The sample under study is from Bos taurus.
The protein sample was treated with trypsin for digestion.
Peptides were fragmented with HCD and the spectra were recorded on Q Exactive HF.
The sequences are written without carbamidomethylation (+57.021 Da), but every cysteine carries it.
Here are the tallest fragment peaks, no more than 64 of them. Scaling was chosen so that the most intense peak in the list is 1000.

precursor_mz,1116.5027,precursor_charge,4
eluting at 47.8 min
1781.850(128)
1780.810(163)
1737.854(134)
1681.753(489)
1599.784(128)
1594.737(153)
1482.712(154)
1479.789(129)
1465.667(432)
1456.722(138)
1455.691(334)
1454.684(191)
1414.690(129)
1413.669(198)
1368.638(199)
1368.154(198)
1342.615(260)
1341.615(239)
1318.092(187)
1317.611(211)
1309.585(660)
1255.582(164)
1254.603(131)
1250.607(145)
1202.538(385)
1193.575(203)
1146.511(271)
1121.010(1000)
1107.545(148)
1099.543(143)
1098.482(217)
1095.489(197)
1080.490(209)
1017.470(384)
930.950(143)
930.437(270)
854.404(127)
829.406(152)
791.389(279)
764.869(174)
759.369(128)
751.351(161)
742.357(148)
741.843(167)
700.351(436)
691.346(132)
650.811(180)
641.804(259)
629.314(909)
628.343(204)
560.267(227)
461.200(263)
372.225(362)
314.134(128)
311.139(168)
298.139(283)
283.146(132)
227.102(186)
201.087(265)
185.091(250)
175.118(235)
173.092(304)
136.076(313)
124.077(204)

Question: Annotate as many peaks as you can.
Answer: [(175.118, "y1 +R"), (629.314, "y5"), (700.351, "y6 +A"), (829.406, "y7 +E"), (930.437, "y8 +T"), (1017.470, "y9 +S"), (1146.511, "y10 +E"), (1309.585, "y11 +Y"), (1465.667, "y13 +GV"), (1594.737, "y14 +E"), (1681.753, "y15 +S"), (1780.810, "y16 +V"), (1121.010, "y20^2"), (1202.538, "y21^2 +Y"), (201.087, "b2 +AE"), (298.139, "b3 +P"), (854.404, "b8"), (1080.490, "b10 +PE"), (1193.575, "b11 +L"), (1250.607, "b12 +G"), (1413.669, "b13 +Y"), (1599.784, "b15 +SV"), (1482.712, "b14-H2O"), (741.843, "b14-H2O^2"), (791.389, "b15-H2O^2"), (173.092, "a2"), (185.091, "int. PS"), (227.102, "int. EP"), (314.134, "int. EPS"), (461.200, "int. YPEA"), (560.267, "int. PELGY"), (136.076, "immonium Y")]

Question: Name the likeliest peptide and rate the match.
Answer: AEPSPSREPELGYSVETTEYPEAYVSEGVYESTEAPGHYR (prob. 99%)

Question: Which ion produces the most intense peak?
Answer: Identity of m/z 1121.010: y20^2 - the last 20 residues (PEAYVSEGVYESTEAPGHYR), charge 2+.

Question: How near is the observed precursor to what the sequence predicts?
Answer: That is an error of -4.9 ppm, since the calculated m/z is 1116.5082.